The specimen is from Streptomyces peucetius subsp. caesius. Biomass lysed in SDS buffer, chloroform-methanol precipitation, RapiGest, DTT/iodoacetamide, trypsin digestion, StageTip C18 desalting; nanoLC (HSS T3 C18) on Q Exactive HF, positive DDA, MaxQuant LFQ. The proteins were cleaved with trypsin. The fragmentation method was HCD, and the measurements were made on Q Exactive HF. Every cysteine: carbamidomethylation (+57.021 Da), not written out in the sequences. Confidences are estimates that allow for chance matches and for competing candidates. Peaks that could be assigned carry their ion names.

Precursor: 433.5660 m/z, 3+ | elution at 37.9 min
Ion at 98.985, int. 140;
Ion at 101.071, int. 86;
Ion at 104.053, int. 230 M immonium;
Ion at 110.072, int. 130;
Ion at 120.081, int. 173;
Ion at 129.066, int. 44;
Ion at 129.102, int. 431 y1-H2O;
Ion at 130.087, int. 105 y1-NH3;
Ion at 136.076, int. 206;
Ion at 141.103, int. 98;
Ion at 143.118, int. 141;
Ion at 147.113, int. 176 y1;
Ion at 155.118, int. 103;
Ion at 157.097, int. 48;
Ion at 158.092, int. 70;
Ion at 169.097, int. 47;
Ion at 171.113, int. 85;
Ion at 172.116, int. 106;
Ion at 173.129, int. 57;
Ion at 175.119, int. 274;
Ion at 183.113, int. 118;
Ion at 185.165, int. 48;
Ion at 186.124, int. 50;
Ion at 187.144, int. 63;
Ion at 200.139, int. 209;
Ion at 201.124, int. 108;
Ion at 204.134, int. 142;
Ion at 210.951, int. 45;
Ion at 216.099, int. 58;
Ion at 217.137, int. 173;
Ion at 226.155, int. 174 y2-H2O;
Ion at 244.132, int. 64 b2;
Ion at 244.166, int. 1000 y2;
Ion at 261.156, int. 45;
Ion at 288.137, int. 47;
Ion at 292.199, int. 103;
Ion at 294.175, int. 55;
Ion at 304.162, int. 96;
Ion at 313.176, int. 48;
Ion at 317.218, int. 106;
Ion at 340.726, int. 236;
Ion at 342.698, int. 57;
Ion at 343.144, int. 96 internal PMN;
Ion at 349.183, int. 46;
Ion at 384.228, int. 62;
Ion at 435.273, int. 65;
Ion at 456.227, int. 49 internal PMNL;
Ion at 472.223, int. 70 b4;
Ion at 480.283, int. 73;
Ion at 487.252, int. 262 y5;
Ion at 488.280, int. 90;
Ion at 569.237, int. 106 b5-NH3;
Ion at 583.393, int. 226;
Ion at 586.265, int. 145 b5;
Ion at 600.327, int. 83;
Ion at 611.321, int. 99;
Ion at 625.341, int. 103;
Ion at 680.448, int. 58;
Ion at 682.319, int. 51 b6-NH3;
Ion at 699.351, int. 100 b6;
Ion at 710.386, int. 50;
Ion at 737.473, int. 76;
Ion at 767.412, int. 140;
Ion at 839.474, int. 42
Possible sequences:
1) KDPMNLLGADPK 99%
Calculated monoisotopic mass: 1297.6700 Da | Precursor error: +4.7 ppm | Share of listed intensity explained: 39% | Bond coverage: 7 of 11 | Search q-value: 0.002 | Observed mass: 1297.676 Da | Stretches of unproven order: K1-D2, P3-M4, G8-D10
Probable second peptide in the scan: VGVMYLGK, charge 2, m/z 433.75; its peaks: b2 157.097, y2 204.134, y3 317.218, y4 480.283, y5 611.321, y7 767.412